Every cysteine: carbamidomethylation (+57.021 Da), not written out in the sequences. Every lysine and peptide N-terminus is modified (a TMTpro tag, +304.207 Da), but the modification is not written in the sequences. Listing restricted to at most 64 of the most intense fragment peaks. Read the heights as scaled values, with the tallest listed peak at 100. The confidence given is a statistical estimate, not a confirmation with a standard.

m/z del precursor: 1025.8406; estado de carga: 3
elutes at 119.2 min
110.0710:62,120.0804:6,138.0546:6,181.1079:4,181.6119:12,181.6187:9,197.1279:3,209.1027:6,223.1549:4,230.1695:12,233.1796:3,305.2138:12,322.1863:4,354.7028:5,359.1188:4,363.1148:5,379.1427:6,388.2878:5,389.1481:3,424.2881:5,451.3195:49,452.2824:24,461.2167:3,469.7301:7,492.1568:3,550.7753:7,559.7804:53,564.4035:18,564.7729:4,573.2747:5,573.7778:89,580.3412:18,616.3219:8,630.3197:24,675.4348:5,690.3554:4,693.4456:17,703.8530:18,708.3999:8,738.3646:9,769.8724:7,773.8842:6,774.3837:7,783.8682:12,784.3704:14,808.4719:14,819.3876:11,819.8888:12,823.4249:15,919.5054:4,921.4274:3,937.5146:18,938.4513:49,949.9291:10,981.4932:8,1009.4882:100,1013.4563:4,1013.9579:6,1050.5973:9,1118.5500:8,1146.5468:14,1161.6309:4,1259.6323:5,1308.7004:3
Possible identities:
1. FQQDDAHIFCAMEQIEDEIK, 99%
Chemical formula: C122[13C]14H209N29[15N]4O43S2; Calculated monoisotopic mass: 3074.4975 Da; Precursor error: +0.8 ppm; Backbone bonds with an ion: 17 of 19; Protein match: Threonine--tRNA ligase 1, cytoplasmic (TARS1, P26639); Location: 458-477; Measured neutral mass: 3074.500 Da; Residues whose order the peaks leave open: M12-Q14
Identified fragments: 451.3195 y1, 564.4035 y2, 693.4456 y3, 808.4719 y4, 937.5146 y5, 1050.5973 y6, 452.2824 b1, 580.3412 b2, 708.3999 b3, 823.4249 b4, 938.4513 b5, 1009.4882 b6, 1146.5468 b7, 573.7778 b7(2+), 1259.6323 b8, 630.3197 b8(2+), 703.8530 b9(2+), 783.8682 b10(2+), 819.3876 b11(2+), 1013.4563 b14(2+), 675.4348 y3-H2O, 919.5054 y5-H2O, 1161.6309 y7-NH3, 921.4274 b5-NH3, 564.7729 b7-H2O(2+), 424.2881 a1, 981.4932 a6, 1118.5500 a7, 181.1079 internal AH-CO, 209.1027 internal AH, 322.1863 internal AHI, 359.1188 internal QDD, 363.1148 internal CAM, 379.1427 internal FCA, 389.1481 internal MEQ, 492.1568 internal CAME, 110.0710 H immonium, 120.0804 F immonium, 305.2138 whole tag, 784.3704 b10(2+) iso1, 819.8888 b11(2+) iso1, 1013.9579 b14(2+) iso1

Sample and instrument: The sample analysed here came from Homo sapiens. Urea lysis, reduction/alkylation, LysC/trypsin digestion, TMT16 labelling, pooling, Fe-NTA phosphopeptide enrichment, StageTip desalting; hrMS2 on Orbitrap Eclipse (flow-through fractionated by basic reverse phase for RTS-SPS-MS3). Sample conditions: strain: RPE1; material: cells; tmt mix: wild type and Cdh1 mutant, barasertib and untreated. Enzyme used for proteolysis: trypsin. Spectra were recorded on Orbitrap Eclipse using HCD fragmentation.